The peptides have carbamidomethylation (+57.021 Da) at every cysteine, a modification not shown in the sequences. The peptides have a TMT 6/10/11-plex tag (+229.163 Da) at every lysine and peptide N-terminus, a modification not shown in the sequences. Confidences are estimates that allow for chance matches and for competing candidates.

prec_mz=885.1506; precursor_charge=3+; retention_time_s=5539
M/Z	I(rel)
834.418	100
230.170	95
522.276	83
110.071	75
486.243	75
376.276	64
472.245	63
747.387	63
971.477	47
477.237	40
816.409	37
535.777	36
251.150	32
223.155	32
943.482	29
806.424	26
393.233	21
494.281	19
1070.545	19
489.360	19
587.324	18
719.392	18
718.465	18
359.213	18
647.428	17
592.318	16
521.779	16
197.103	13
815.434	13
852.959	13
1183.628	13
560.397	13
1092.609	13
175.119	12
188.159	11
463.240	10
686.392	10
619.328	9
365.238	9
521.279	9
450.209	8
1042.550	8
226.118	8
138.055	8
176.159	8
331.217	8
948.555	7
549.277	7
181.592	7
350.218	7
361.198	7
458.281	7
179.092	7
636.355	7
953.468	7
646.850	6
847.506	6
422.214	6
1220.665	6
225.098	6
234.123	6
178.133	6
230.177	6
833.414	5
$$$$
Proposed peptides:
- YEPQSHVLHIQGSTEASAIK (0.99)
Mods: only the fixed ones | Calculated mass: 2652.4277 Da | Precursor error: +0.9 ppm | Matched intensity: 80% | Precursor neutral mass: 2652.430 Da
Annotated peaks:
m/z 110.071: immonium H
m/z 197.103: int. SH-CO
m/z 223.155: int. LH-CO
m/z 225.098: int. SH
m/z 226.118: int. PQ
m/z 230.170: tag ion
m/z 251.150: int. LH
m/z 350.218: int. HVL
m/z 365.238: a1
m/z 376.276: y1
m/z 393.233: b1
m/z 450.209: int. PQSH
m/z 477.237: b6-H2O^2+
m/z 486.243: b6^2+
m/z 489.360: y2
m/z 494.281: a2
m/z 522.276: b2
m/z 535.777: b7^2+
m/z 549.277: int. PQSHV
m/z 560.397: y3
m/z 592.318: b8^2+
m/z 619.328: b3
m/z 647.428: y4
m/z 718.465: y5
m/z 719.392: a4
m/z 747.387: b4
m/z 806.424: a5
m/z 816.409: b5-H2O
m/z 834.418: b5
m/z 847.506: y6
m/z 943.482: a6
m/z 948.555: y7
m/z 953.468: b6-H2O
m/z 971.477: b6
m/z 1042.550: a7
m/z 1070.545: b7
m/z 1092.609: y9
m/z 1183.628: b8
m/z 1220.665: y10

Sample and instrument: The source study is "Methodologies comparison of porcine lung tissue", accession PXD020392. Species: Sus scrofa domesticus. Recorded for this sample: material: lung tissue; tmt mix: control and hydrogen sulfide inhalation lung samples; fraction: fraction 4. Proteolytic enzyme: trypsin. Spectra were acquired by HCD fragmentation; the instrument was Orbitrap Fusion Lumos.